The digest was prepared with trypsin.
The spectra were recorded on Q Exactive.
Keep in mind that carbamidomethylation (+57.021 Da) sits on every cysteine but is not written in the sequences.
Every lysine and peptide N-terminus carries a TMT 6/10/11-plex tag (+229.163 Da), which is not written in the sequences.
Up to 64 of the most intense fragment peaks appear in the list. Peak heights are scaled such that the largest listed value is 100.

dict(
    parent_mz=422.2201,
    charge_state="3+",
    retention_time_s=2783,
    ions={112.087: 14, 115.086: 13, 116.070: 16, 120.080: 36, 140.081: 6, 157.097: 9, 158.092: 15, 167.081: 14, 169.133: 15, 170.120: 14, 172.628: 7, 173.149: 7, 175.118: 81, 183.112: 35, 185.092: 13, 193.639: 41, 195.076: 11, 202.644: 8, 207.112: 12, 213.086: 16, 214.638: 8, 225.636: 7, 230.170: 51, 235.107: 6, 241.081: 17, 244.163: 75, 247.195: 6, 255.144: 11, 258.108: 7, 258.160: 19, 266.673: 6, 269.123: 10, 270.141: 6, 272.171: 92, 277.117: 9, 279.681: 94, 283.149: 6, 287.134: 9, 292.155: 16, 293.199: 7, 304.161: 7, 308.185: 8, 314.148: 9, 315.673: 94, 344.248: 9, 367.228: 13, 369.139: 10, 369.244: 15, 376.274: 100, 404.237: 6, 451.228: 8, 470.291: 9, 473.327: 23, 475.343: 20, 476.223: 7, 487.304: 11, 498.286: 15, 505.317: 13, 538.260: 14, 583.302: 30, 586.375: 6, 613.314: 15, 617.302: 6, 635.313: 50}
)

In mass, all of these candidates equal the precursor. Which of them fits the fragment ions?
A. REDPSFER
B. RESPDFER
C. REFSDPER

Candidate A: REDPSFER.

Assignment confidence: 0.99
Matched peaks: b3++ (315.673), y1 (175.118), intact tag (230.170), y5 (635.313), b1++ (193.639), immonium F (120.080), b2++ (258.160), b3-NH3 (613.314), b2-NH3 (498.286), y1-NH3 (158.092), immonium R-NH3 (112.087), y4 (538.260), y2-NH3 (287.134), y3 (451.228), y2 (304.161), y5-H2O (617.302)